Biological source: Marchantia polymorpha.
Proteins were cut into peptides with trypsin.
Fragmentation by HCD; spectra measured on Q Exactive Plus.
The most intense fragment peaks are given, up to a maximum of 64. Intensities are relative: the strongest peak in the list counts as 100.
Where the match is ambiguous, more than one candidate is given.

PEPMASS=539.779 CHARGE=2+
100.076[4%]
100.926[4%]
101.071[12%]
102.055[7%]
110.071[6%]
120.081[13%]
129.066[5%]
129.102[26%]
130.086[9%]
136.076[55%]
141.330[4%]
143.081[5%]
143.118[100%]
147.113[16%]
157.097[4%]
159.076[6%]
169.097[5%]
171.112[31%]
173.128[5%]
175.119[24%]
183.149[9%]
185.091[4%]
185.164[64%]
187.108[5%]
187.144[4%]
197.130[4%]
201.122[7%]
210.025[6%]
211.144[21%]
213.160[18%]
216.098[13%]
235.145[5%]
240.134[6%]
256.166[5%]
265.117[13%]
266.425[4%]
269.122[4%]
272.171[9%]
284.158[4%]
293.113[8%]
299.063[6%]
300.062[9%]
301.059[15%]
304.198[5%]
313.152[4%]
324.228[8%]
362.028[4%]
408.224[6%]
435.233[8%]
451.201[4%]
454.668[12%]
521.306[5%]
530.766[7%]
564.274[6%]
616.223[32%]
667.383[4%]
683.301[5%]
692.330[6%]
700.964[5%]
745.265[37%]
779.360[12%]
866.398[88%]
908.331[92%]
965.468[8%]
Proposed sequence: LVSSQEYPR (firm)
Chemical formula: C47H75N13O16
Backbone bonds with an ion: 8 of 8
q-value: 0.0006
Precursor neutral mass: 1077.543 Da
Assignments:
ion	m/z
imm. Q	101.071
imm. E	102.055
imm. Y	136.076
y1	175.119
a2	185.164
b2	213.160
y2	272.171
y3	435.233
parent-H2O^2	530.766
y4	564.274
y5	692.330
y6	779.360
y7	866.398
y8	965.468